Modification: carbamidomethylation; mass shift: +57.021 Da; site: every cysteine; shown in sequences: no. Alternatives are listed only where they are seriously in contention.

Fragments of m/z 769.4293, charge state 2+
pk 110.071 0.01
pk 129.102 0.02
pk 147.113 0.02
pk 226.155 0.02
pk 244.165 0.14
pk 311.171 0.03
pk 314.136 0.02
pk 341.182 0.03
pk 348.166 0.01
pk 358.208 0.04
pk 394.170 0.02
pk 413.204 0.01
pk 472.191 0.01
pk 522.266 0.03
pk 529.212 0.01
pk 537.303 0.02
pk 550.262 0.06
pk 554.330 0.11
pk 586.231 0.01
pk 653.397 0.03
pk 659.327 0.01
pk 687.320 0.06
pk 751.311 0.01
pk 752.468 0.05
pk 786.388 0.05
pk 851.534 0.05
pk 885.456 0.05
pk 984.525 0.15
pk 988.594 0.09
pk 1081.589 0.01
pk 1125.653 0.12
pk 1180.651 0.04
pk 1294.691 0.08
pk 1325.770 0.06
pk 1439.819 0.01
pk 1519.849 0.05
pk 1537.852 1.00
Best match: PDTVHHVVVPVNPK (very strong, 99%)
Elemental formula: C70H112N20O19
Calculated mass: 1536.8413 Da
Explained intensity: 94%
Bond coverage: 12 of 13
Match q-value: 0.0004
Protein: ATP-dependent RNA helicase DDX1 (DDX1, Q92499)
Protein positions: 438-451
Organism: Homo sapiens
Cleavage: one end was not made by the enzyme
Stretches of unproven order: P1-D2
Peak assignments:
m/z 147.113: y1+ +K
m/z 244.165: y2+ +P
m/z 358.208: y3+ +N
m/z 554.330: y5+ +PV
m/z 653.397: y6+ +V
m/z 752.468: y7+ +V
m/z 851.534: y8+ +V
m/z 988.594: y9+ +H
m/z 1125.653: y10+ +H
m/z 1325.770: y12+ +TV
m/z 314.136: b3+ +PDT
m/z 413.204: b4+ +V
m/z 550.262: b5+ +H
m/z 687.320: b6+ +H
m/z 786.388: b7+ +V
m/z 885.456: b8+ +V
m/z 984.525: b9+ +V
m/z 1081.589: b10+ +P
m/z 1180.651: b11+ +V
m/z 1294.691: b12+ +N
m/z 129.102: y1-H2O+
m/z 226.155: y2-H2O+
m/z 341.182: y3-NH3+
m/z 537.303: y5-NH3+
m/z 522.266: a5+
m/z 659.327: a6+
m/z 1537.852: parent+
m/z 311.171: internal PVN
m/z 110.071: Imm-H

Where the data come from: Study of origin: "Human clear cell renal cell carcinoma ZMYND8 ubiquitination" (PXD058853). Taxonomy: Homo sapiens. The sample: strain: HEK293T; material: cell lysate immunoprecipitate; genotype: overexpression of tagged ZMYND8, ubiquitin and SPOP. Cleavage enzyme: trypsin. Analysis was carried out on LTQ Orbitrap Elite. Peaks come from MaxQuant's processed lists, in which most multiply charged fragments are given as 1+.